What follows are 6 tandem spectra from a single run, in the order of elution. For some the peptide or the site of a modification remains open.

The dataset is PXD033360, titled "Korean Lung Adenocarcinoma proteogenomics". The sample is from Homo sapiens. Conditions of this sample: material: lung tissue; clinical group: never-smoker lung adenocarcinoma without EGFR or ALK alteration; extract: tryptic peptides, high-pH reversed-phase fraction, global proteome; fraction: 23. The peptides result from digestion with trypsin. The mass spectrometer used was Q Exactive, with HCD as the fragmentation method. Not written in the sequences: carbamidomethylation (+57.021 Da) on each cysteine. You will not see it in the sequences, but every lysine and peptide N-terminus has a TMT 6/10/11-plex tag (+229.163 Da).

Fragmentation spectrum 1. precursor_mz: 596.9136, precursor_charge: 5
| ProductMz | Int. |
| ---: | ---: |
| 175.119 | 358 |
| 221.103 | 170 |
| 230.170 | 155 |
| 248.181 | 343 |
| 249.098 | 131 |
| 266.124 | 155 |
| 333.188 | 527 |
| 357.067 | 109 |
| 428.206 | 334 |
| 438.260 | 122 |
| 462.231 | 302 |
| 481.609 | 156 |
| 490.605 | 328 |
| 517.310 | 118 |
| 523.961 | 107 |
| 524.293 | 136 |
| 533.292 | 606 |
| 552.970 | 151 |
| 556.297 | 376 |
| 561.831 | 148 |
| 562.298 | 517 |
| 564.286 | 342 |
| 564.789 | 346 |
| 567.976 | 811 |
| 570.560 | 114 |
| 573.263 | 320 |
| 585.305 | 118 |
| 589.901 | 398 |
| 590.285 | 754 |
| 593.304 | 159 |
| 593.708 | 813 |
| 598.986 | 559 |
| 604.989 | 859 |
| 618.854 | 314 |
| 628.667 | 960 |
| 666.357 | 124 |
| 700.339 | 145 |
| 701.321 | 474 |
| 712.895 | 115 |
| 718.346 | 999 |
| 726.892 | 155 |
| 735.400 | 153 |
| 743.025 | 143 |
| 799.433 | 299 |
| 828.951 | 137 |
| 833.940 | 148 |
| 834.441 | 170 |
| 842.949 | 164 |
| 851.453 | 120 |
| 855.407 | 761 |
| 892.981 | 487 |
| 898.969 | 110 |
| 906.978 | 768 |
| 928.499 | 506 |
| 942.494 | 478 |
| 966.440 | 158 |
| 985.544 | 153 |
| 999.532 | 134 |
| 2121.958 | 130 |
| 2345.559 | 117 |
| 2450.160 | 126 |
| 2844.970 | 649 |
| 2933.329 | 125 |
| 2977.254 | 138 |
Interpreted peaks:
- 175.12: y1
- 333.19: y3
- 462.23: y4
- 590.29: y5
- 718.35: y6
- 855.41: y7
- 428.21: y7++
- 735.40: b10++
- 490.61: b10+++
- 799.43: b11++
- 533.29: b11+++
- 842.95: b12++
- 562.30: b12+++
- 906.98: b13++
- 604.99: b13+++
- 942.49: b14++
- 628.67: b14+++
- 666.36: b15+++
- 573.26: y5-NH3
- 700.34: y6-H2O
- 701.32: y6-NH3
- 966.44: y8-NH3
- 561.83: b7-NH3++
- 618.85: b8-NH3++
- 726.89: b10-NH3++
- 833.94: b12-H2O++
- 834.44: b12-NH3++
- 593.30: parent-NH3^5
- 266.12: internal QH
- 230.17: cleaved tag
Peptide: RLQQDRLNSEQSQALQHQQETGR selected as M+1
Posterior probability: 99%
Stretches of unproven order: R1-E10, T21-G22

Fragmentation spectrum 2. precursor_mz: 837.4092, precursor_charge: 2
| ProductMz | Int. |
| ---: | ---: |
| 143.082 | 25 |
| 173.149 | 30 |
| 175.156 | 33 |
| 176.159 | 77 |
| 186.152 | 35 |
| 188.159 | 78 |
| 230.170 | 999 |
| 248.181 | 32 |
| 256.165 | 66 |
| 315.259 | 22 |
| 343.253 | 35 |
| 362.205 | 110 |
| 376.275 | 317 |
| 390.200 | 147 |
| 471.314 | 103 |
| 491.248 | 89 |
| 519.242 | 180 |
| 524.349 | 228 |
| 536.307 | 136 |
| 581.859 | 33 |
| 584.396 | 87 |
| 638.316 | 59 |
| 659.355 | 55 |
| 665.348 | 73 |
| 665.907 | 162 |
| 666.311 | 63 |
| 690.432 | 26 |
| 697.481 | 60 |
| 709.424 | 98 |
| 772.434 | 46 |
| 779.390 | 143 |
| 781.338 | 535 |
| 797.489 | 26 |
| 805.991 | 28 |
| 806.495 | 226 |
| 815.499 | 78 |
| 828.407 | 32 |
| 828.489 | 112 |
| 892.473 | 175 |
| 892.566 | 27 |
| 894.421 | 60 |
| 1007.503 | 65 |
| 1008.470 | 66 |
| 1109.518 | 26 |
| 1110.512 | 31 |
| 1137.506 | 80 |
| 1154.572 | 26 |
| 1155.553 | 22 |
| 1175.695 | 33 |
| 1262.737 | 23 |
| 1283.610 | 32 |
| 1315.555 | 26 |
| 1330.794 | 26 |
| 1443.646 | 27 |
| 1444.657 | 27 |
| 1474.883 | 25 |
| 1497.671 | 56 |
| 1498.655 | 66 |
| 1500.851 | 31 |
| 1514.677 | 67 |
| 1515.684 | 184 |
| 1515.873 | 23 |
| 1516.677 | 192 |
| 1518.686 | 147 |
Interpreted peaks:
- 376.28: y1
- 536.31: y2
- 665.35: y3
- 779.39: y4
- 892.47: y5
- 1007.50: y6
- 1154.57: y7
- 1283.61: y8
- 390.20: b1
- 519.24: b2
- 666.31: b3
- 781.34: b4
- 894.42: b5
- 1008.47: b6
- 1137.51: b7
- 362.21: a1
- 491.25: a2
- 638.32: a3
- 1109.52: a7
- 230.17: cleaved tag
- 1110.51: a7 13C
Peptide: CEFDINECK selected as M+1
Posterior probability: 99%
Stretches of unproven order: none

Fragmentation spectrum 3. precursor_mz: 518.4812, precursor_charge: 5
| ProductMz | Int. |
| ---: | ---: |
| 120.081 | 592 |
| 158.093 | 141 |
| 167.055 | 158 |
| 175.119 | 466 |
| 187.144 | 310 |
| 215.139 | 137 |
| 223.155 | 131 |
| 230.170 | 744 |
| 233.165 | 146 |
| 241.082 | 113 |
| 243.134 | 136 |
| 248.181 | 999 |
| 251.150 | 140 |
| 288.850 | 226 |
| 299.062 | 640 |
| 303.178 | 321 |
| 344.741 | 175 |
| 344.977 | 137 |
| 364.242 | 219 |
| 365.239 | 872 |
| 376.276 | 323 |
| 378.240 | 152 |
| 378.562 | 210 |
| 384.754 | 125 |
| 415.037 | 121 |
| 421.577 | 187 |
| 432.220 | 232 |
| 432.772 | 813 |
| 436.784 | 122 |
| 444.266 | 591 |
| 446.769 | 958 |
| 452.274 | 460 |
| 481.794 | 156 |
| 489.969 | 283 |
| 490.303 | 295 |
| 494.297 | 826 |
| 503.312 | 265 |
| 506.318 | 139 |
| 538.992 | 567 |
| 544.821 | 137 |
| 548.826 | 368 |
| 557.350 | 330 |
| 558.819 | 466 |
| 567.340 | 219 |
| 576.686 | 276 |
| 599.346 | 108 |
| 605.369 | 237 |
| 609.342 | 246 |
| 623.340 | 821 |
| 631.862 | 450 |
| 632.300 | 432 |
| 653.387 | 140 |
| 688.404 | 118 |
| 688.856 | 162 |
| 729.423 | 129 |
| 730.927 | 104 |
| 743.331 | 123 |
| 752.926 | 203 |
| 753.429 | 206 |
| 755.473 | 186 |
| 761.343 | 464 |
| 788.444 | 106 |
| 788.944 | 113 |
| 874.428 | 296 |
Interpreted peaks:
- 175.12: y1
- 303.18: y3
- 432.22: y4
- 632.30: y6
- 761.34: y7
- 874.43: y8
- 755.47: b4
- 378.24: b4++
- 446.77: b5++
- 503.31: b6++
- 567.34: b7++
- 378.56: b7+++
- 631.86: b8++
- 421.58: b8+++
- 688.40: b9++
- 752.93: b10++
- 788.44: b11++
- 609.34: b13+++
- 158.09: y1-NH3
- 743.33: y7-H2O
- 230.17: cleaved tag
- 753.43: b10++ 13C
- 788.94: b11++ 13C
Peptide: RLQQHIQELEAHLEAEEGAR selected as M+2
Posterior probability: 99%
Stretches of unproven order: R1-Q4, A15-E16, G18-A19

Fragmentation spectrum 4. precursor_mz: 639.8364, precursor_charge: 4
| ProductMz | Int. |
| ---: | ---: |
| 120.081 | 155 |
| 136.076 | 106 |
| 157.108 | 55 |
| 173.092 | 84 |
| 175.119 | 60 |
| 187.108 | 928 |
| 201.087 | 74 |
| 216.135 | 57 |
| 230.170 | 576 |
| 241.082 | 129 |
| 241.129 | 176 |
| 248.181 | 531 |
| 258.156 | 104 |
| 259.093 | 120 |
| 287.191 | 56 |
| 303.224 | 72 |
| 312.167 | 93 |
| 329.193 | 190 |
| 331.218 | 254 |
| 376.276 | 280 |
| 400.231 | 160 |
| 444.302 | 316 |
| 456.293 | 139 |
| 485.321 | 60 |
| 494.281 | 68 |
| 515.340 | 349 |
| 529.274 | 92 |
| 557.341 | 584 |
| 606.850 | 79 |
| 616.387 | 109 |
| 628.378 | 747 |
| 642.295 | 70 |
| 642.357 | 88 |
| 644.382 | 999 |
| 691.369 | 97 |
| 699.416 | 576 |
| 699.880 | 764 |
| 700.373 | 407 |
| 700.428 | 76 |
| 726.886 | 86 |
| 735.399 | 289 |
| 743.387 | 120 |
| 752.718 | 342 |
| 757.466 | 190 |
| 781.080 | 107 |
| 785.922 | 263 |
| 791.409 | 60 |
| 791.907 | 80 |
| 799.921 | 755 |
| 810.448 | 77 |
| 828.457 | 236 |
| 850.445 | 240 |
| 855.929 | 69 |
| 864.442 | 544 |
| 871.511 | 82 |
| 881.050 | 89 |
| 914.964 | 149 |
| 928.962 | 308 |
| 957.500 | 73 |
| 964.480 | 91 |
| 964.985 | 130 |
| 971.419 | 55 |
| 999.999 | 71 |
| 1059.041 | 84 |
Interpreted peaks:
- 187.11: y2
- 456.29: y4
- 557.34: y5
- 628.38: y6
- 699.42: y7
- 828.46: y8
- 957.50: y9
- 331.22: b1
- 444.30: b2
- 515.34: b3
- 644.38: b4
- 757.47: b5
- 871.51: b6
- 606.85: b9++
- 699.88: b11++
- 735.40: b12++
- 799.92: b13++
- 864.44: b14++
- 928.96: b15++
- 964.48: b16++
- 1000.00: b17++
- 752.72: b19+++
- 810.45: y8-H2O
- 691.37: b11-NH3++
- 726.89: b12-NH3++
- 791.41: b13-NH3++
- 855.93: b14-NH3++
- 303.22: a1
- 616.39: a4
- 173.09: internal AT
- 201.09: internal AE
- 241.08: internal EE-H2O
- 258.16: internal TR
- 259.09: internal EE
- 329.19: internal ATR
- 400.23: internal AATR
- 230.17: cleaved tag
- 791.91: b13-NH3++ 13C
- 964.99: b16++ 13C
Peptide: TLAEINANRADAEEEAATRIPA selected as M+1
Posterior probability: 99%
Stretches of unproven order: A7-R9, A10-D11, P21-A22

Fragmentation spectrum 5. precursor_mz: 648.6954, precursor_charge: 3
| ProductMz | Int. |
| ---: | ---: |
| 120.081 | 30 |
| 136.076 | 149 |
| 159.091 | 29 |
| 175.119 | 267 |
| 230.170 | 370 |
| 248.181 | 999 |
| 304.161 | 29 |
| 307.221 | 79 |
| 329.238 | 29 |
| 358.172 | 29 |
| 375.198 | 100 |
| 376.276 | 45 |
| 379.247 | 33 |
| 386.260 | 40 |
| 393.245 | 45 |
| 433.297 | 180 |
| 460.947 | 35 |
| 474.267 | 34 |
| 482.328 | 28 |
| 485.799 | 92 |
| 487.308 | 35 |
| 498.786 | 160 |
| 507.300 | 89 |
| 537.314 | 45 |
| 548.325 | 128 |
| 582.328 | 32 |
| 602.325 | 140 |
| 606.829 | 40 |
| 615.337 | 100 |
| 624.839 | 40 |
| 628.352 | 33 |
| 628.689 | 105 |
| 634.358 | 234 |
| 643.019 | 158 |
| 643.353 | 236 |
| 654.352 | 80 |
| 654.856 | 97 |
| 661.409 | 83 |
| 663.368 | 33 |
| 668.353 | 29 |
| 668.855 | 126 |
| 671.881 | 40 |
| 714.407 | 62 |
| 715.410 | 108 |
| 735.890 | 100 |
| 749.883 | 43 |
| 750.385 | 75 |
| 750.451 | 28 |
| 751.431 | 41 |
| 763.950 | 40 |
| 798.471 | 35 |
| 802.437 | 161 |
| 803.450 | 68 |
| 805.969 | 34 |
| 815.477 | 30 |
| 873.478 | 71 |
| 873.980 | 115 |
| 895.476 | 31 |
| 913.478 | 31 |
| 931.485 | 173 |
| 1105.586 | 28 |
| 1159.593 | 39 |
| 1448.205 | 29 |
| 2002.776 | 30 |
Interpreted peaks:
- 175.12: y1
- 304.16: y2
- 375.20: y3
- 474.27: y4
- 602.33: y5
- 715.41: y6
- 802.44: y7
- 931.49: y8
- 1159.59: y10
- 393.25: b4++
- 507.30: b6++
- 615.34: b8++
- 671.88: b9++
- 358.17: y3-NH3
- 913.48: y8-H2O
- 482.33: b2-NH3
- 498.79: b6-NH3++
- 606.83: b8-NH3++
- 663.37: b9-NH3++
- 643.02: parent-NH3+++
- 230.17: cleaved tag
- 643.35: parent-NH3+++ 13C
Peptide: LRR(+0.98)ELDESLQVAER
Posterior probability: 80%
Close rivals: LR(+0.98)RELDESLQVAER, 5%

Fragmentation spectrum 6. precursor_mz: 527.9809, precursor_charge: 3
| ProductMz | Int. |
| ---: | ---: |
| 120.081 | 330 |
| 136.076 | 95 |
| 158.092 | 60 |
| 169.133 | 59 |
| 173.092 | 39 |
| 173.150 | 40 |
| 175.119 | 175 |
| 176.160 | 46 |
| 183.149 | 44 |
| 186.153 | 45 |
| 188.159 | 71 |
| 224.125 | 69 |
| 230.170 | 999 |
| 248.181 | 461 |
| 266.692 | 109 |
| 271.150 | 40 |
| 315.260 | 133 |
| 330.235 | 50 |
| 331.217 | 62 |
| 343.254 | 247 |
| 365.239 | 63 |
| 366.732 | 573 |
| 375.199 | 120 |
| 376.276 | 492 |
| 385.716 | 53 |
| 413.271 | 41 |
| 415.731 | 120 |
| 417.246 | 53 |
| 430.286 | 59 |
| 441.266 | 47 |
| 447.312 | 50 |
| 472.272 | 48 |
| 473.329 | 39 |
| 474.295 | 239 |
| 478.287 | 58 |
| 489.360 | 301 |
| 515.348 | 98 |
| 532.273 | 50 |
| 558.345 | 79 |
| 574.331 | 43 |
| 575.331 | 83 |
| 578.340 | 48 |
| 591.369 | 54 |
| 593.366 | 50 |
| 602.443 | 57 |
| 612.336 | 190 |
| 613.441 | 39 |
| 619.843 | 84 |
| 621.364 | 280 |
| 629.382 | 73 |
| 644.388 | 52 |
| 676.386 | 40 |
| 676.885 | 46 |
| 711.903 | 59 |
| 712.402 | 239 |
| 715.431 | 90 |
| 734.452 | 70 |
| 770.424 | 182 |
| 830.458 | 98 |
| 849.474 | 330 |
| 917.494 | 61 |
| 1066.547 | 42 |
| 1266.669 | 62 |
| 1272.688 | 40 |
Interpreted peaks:
- 376.28: y1
- 266.69: y2++
- 331.22: y3++
- 366.73: y4++
- 619.84: y8++
- 343.25: b1
- 474.30: b2
- 621.36: b3
- 734.45: b4
- 849.47: b5
- 515.35: y2-NH3
- 644.39: y3-NH3
- 715.43: y4-NH3
- 830.46: y5-NH3
- 415.73: y5-NH3++
- 472.27: y6-NH3++
- 315.26: a1
- 593.37: a3
- 120.08: imm. F
- 230.17: cleaved tag
Peptide: LMFLDAERK selected as M+1
Posterior probability: 99%
Stretches of unproven order: none